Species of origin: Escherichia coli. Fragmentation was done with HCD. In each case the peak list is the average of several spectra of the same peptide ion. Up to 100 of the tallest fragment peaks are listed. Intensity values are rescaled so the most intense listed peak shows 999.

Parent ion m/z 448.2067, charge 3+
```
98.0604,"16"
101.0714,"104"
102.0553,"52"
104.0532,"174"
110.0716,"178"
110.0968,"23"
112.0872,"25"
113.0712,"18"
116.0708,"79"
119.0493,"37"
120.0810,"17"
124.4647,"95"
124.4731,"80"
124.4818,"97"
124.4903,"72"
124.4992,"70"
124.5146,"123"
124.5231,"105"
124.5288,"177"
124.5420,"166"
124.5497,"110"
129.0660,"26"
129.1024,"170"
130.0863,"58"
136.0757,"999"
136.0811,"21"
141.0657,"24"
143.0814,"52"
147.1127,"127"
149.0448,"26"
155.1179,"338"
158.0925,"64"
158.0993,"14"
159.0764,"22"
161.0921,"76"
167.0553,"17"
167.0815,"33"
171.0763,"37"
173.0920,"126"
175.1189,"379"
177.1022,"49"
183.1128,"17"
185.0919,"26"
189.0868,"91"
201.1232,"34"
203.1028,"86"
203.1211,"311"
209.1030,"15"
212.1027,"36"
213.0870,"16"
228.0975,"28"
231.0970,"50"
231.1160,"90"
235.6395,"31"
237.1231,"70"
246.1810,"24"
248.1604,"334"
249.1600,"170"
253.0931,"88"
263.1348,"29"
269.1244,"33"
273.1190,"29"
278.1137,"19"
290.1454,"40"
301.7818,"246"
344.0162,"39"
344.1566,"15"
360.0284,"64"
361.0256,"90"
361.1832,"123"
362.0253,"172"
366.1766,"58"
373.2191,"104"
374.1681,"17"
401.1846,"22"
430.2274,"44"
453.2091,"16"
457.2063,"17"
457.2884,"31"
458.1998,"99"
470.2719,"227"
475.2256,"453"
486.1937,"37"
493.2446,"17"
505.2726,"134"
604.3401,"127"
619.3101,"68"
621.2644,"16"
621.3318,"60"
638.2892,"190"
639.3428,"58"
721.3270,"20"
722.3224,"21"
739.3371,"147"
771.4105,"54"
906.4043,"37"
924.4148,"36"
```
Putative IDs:
1. VMSTGQTYNADR [99%]
Formula: C54H87N17O21S | Bonds covered: 8 of 11 | Taxon: Escherichia coli | Stretches of unproven order: V1-M2, S3-T4, G5-Q6
Peak assignments:
136.0757: Y immonium
475.2256: y4
175.1189: y1
203.1211: a2
638.2892: y5
104.0532: M immonium
739.3371: y6
361.1832: y3
101.0714: Q immonium
231.1160: b2
158.0925: y1-NH3
290.1454: y2
906.4043: y8-H2O
924.4148: y8
273.1190: y2-NH3
112.0872: R-NH3 immonium
401.1846: b4-H2O
721.3270: y6-H2O
374.1681: internal-STGQ
621.2644: y5-NH3
344.1566: y3-NH3